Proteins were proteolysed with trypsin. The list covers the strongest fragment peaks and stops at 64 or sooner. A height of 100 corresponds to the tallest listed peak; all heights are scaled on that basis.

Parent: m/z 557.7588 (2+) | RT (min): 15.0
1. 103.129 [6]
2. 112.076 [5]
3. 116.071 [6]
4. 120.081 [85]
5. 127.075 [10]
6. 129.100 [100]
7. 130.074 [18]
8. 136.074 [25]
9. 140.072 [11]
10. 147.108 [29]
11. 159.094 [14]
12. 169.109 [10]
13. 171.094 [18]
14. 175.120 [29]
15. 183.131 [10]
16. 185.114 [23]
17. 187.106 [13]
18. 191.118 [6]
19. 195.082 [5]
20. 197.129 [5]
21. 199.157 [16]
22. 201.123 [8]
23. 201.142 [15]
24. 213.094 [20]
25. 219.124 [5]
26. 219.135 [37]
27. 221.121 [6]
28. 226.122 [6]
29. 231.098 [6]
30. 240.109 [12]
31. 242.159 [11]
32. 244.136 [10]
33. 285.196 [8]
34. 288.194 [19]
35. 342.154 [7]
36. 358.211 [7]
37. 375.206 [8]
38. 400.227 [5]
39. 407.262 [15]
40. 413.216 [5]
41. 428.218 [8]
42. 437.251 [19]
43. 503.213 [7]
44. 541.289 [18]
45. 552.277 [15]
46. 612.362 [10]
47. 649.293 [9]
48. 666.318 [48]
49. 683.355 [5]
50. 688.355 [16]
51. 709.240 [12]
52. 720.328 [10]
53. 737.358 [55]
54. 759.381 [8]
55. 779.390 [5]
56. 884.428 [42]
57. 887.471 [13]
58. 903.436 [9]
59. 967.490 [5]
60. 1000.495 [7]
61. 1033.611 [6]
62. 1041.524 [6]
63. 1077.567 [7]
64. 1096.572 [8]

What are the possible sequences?
ETFANDYVR (firm)

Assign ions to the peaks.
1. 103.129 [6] [unassigned]
2. 112.076 [5] [unassigned]
3. 116.071 [6] [unassigned]
4. 120.081 [85] [F immonium]
5. 127.075 [10] [unassigned]
6. 129.100 [100] [unassigned]
7. 130.074 [18] [unassigned]
8. 136.074 [25] [Y immonium]
9. 140.072 [11] [unassigned]
10. 147.108 [29] [unassigned]
11. 159.094 [14] [unassigned]
12. 169.109 [10] [unassigned]
13. 171.094 [18] [unassigned]
14. 175.120 [29] [y1]
15. 183.131 [10] [unassigned]
16. 185.114 [23] [unassigned]
17. 187.106 [13] [unassigned]
18. 191.118 [6] [unassigned]
19. 195.082 [5] [unassigned]
20. 197.129 [5] [unassigned]
21. 199.157 [16] [unassigned]
22. 201.123 [8] [unassigned]
23. 201.142 [15] [unassigned]
24. 213.094 [20] [unassigned]
25. 219.124 [5] [unassigned]
26. 219.135 [37] [unassigned]
27. 221.121 [6] [unassigned]
28. 226.122 [6] [unassigned]
29. 231.098 [6] [b2]
30. 240.109 [12] [unassigned]
31. 242.159 [11] [unassigned]
32. 244.136 [10] [unassigned]
33. 285.196 [8] [unassigned]
34. 288.194 [19] [unassigned]
35. 342.154 [7] [unassigned]
36. 358.211 [7] [unassigned]
37. 375.206 [8] [unassigned]
38. 400.227 [5] [unassigned]
39. 407.262 [15] [unassigned]
40. 413.216 [5] [unassigned]
41. 428.218 [8] [unassigned]
42. 437.251 [19] [y3]
43. 503.213 [7] [unassigned]
44. 541.289 [18] [unassigned]
45. 552.277 [15] [y4]
46. 612.362 [10] [unassigned]
47. 649.293 [9] [y5-NH3]
48. 666.318 [48] [y5]
49. 683.355 [5] [unassigned]
50. 688.355 [16] [unassigned]
51. 709.240 [12] [unassigned]
52. 720.328 [10] [y6-NH3]
53. 737.358 [55] [y6]
54. 759.381 [8] [unassigned]
55. 779.390 [5] [unassigned]
56. 884.428 [42] [y7]
57. 887.471 [13] [unassigned]
58. 903.436 [9] [unassigned]
59. 967.490 [5] [unassigned]
60. 1000.495 [7] [unassigned]
61. 1033.611 [6] [unassigned]
62. 1041.524 [6] [unassigned]
63. 1077.567 [7] [unassigned]
64. 1096.572 [8] [unassigned]

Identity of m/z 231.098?
mz=231.098; ion=b2; description=the first 2 residues (ET), charge 1+

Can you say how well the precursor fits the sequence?
Calculation gives m/z 557.7618, hence an error of -5.4 ppm.

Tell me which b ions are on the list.
b2.